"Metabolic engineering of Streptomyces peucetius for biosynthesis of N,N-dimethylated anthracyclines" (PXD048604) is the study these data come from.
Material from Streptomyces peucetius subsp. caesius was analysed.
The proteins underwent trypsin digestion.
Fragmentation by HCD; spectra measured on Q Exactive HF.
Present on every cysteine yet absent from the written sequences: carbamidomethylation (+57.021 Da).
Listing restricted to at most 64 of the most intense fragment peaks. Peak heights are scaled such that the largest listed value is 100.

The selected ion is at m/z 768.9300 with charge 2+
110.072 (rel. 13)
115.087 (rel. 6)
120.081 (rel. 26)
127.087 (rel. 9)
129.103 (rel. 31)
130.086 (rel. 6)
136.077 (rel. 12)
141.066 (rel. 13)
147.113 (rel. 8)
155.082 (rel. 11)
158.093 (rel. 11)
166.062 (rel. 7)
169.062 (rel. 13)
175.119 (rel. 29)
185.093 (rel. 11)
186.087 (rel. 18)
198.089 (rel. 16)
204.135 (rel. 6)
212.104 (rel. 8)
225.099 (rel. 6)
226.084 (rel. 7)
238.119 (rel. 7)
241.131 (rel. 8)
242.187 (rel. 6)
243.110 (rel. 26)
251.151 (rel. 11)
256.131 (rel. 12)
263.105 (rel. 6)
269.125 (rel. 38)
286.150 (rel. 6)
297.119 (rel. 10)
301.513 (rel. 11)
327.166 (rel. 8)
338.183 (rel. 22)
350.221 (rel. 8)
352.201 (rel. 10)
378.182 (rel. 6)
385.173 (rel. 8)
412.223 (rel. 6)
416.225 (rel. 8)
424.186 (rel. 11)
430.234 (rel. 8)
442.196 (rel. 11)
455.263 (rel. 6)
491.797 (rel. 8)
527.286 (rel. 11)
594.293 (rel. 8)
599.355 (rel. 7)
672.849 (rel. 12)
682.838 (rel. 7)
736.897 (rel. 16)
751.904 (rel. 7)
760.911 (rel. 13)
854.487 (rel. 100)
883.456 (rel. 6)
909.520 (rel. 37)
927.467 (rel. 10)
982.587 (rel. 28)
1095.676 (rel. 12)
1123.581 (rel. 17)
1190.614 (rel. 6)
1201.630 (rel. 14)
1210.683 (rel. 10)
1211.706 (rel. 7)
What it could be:
  GPTADIKPGNNLALR [confident]
Calculated monoisotopic mass: 1535.8420 Da; Cleavage: one end was not made by the enzyme; Residues whose order the peaks leave open: G1-P2, P8-L14
Peak annotations: 854.487 = y8, 269.125 = internal PGN, 175.119 = y1, 982.587 = y9, 1095.676 = y10, 256.131 = b3, 424.186 = b5-H2O, 442.196 = b5, 155.082 = b2, 158.093 = y1-NH3, 1210.683 = y11, 127.087 = a2, 491.797 = y9++, 327.166 = b4, 385.173 = internal PTAD, 238.119 = b3-H2O